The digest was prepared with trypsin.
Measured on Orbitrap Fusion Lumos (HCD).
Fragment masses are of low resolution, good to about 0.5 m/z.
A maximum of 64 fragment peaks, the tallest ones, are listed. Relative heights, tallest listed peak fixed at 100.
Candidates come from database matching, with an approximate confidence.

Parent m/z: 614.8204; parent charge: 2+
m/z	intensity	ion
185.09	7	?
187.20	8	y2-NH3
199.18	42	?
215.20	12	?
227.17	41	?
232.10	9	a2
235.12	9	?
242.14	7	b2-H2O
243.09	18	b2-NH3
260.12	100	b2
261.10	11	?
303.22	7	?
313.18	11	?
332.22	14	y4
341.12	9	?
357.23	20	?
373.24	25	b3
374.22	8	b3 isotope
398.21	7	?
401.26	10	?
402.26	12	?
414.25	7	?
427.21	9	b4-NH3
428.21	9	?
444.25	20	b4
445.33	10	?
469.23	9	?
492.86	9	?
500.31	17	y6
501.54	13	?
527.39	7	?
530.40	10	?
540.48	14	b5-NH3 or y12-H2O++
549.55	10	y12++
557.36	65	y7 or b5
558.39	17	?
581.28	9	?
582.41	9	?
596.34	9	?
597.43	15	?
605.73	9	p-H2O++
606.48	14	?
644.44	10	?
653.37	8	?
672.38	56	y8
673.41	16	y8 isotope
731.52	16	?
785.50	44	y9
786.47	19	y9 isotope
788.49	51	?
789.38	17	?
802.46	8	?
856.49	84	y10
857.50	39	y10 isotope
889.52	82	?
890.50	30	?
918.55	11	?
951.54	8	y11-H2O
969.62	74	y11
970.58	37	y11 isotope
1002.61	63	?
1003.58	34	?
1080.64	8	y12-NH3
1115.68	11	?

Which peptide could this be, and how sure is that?
MQIAIDGPAGAGK
Reliability: 99%

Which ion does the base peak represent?
The signal at m/z 260.12 is annotated b2: the first 2 residues (MQ), charge 1+.

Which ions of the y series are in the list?
y4, y6, y8, y9, y10, y11 and y12.

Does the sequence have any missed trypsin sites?
Zero.